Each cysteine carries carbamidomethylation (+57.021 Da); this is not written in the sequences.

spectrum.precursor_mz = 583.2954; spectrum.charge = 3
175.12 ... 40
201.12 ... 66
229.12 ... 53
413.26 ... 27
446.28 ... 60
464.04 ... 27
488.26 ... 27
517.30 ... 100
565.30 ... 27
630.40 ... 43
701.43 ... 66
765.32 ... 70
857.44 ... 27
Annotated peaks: 517.30 is y5; 630.40 is y6; 701.43 is y7; 229.12 is b2; 765.32 is b7; 201.12 is a2
Peptide candidates: {"DLLGAT(+79.97)NPANALAGTLR": "90%"}
Mods: phosphorylation on T6
Calculated monoisotopic mass: 1746.8666 Da
Mass error: -1.3 ppm
Explained intensity: 63%
Backbone bonds with an ion: 5 of 16
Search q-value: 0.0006
Neutral mass: 1746.864 Da

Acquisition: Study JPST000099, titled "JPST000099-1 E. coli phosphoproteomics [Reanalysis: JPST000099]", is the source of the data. Biological source: Escherichia coli. The protein sample was treated with trypsin for digestion. Recorded on TripleTOF 5600.